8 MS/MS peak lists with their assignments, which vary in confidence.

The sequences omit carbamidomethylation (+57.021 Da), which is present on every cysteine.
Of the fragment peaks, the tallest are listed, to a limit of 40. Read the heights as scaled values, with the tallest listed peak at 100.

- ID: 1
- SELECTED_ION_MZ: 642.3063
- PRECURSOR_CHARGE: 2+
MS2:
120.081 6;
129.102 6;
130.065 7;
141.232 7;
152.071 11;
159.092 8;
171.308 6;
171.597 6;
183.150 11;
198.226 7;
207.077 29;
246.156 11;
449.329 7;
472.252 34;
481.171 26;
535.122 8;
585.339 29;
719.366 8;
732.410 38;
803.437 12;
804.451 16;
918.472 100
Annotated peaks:
y7	803.437
y8 +D	918.472
b4	481.171
y1-18	129.102
Peptide: MAYDM(ox)LVEPAK (prob. 60%)
Measured neutral mass: 1282.598 Da

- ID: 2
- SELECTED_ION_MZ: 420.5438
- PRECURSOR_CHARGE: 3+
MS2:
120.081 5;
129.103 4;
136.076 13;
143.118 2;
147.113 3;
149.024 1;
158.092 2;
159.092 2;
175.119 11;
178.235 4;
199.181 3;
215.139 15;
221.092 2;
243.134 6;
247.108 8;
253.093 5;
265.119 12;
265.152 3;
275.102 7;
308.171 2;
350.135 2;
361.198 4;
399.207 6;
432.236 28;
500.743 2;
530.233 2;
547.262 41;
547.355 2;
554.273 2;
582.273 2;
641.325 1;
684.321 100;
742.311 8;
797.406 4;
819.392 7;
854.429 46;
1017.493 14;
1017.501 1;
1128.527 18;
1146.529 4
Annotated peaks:
y1 +R	175.119
y2 +W	361.198
y3 +A	432.236
y4 +D	547.262
y5 +H	684.321
y6 +L	797.406
y6(2+)	399.207
y7 +G	854.429
y8 +Y	1017.493
y9 +E	1146.529
b2 +IE	243.134
y1-17	158.092
y4-17	530.233
y9-18	1128.527
a2	215.139
internal YG	221.092
internal HD	253.093
internal GLH	308.171
internal EYG	350.135
imm Y	136.076
imm W	159.092
Peptide: IEYGLHDAWR (prob. 99%)
Formula: C58H82N16O16; Measured neutral mass: 1258.610 Da

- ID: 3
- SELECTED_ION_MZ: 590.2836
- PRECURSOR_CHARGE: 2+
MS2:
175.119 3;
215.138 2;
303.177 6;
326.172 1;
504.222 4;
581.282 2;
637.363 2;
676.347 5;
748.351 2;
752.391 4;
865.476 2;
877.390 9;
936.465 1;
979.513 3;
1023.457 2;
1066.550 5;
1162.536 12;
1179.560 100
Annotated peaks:
y1 +R	175.119
y2 +Q	303.177
y5 +MLE	676.347
y8 +MTD	1023.457
b4	504.222
b6 +ML	748.351
b7 +E	877.390
parent-18(2+)	581.282
parent	1179.560
Peptide: RMTDMLEQR (prob. 99%)
Formula: C46H82N16O16S2; Measured neutral mass: 1178.553 Da

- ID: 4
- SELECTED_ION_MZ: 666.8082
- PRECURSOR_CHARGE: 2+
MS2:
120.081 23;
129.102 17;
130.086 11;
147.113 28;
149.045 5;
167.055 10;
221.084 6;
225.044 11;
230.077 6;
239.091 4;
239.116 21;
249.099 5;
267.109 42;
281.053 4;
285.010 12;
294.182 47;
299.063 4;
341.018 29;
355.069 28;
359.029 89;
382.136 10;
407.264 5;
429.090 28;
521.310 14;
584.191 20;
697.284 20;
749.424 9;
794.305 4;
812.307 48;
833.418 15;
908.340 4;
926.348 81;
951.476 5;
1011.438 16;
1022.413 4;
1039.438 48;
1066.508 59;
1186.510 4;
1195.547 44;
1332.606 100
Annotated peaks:
y1 +K	147.113
y2 +F	294.182
y3 +L	407.264
y4 +N	521.310
y6 +LD	749.424
y8 +SD	951.476
y9 +D	1066.508
y10 +E	1195.547
b2 +HE	267.109
b3 +D	382.136
b5 +SD	584.191
b6 +L	697.284
b7 +D	812.307
b8 +N	926.348
b9 +L	1039.438
b10 +F	1186.510
y1-18	129.102
y1-17	130.086
b2-18	249.099
b7-18	794.305
b8-18	908.340
b9-17	1022.413
a2	239.116
a9	1011.438
parent	1332.606
internal DN	230.077
imm F	120.081
Peptide: HEDSDLDNLFK (prob. 99%)
Formula: C57H85N15O22; Measured neutral mass: 1331.602 Da

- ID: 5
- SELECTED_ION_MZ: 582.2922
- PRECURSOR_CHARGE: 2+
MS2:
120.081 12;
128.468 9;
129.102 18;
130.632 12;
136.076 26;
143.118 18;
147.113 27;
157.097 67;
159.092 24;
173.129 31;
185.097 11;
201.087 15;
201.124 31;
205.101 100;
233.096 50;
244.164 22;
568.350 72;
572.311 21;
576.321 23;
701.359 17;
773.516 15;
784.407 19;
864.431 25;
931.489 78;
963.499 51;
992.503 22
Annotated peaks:
y1 +K	147.113
y2 +P	244.164
y6	568.350
y8 +TD	784.407
y9 +F	931.489
b2 +TM	233.096
y1-18	129.102
a2	205.101
imm F	120.081
Peptide: TMFTDPGAVPK (prob. 99%)
Formula: C52H82N12O16S; Measured neutral mass: 1162.570 Da

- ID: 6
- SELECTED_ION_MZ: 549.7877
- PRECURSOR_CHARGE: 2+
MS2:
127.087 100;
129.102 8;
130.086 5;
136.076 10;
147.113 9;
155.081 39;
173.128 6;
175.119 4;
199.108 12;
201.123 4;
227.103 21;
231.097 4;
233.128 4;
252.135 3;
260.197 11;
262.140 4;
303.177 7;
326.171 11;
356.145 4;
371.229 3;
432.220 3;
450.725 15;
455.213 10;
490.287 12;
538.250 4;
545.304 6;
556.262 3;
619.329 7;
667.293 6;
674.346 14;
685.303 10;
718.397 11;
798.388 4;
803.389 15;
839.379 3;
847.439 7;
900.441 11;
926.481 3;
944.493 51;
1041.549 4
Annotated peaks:
y1 +K	147.113
y2 +L	260.197
y4 +TE	490.287
y5 +E	619.329
y6 +V	718.397
y7 +E	847.439
y8 +P	944.493
y9 +P	1041.549
b2 +GP	155.081
b3 +P	252.135
b8	839.379
y1-18	129.102
y1-17	130.086
y3-18	371.229
y8-18	926.481
a2	127.087
internal PE-28	199.108
internal PE	227.103
internal ET	231.097
internal PEV	326.171
internal PEVE	455.213
internal PEVET	556.262
internal PEVETE	685.303
Peptide: GPPEVETELK (prob. 99%)
Formula: C48H79N11O18; Measured neutral mass: 1097.561 Da

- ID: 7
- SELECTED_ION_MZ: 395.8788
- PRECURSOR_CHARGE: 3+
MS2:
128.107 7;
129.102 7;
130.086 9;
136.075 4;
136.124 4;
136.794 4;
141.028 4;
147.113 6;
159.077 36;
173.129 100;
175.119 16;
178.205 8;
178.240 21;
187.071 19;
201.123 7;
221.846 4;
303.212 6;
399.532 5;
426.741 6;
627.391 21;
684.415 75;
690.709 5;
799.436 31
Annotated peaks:
y1 +R	175.119
y2 +K	303.212
y5 +PNL	627.391
y6 +G	684.415
y7 +D	799.436
b2 +SI	201.123
y8-18(2+)	426.741
a2	173.129
internal DA-28	159.077
internal DA	187.071
Peptide: SIDADGPNLKR (prob. 99%)
Formula: C49H84N16O18; Measured neutral mass: 1184.615 Da

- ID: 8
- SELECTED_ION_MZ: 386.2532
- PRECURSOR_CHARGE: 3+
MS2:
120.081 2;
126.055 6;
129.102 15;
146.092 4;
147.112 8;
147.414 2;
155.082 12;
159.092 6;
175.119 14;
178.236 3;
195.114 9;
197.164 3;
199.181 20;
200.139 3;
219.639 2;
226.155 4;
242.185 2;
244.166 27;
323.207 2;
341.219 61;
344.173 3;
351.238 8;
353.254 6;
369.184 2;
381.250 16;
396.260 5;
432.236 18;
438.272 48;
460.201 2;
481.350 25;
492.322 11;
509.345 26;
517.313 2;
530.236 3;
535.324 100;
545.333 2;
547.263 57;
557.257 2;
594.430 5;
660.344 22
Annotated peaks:
y1 +K	147.112
y2 +P	244.166
y3 +P	341.219
y4 +P	438.272
y4(2+)	219.639
y5 +P	535.324
y7(2+) +IL	381.250
b2 +KI	242.185
b4 +PG	396.260
b5 +I	509.345
y1-18	129.102
y2-18	226.155
y3-18	323.207
b5-17	492.322
b7-18(2+)	351.238
a5	481.350
internal PG	155.082
internal PP	195.114
Peptide: KIPGILPPPPK (prob. 99%)
Formula: C57H97N13O12; Measured neutral mass: 1155.738 Da

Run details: Organisms in this study: Spodoptera frugiperda and Trichoplusia ni. Protein cleavage by trypsin. Charge deconvolution was applied to those fragments whose charge was readable.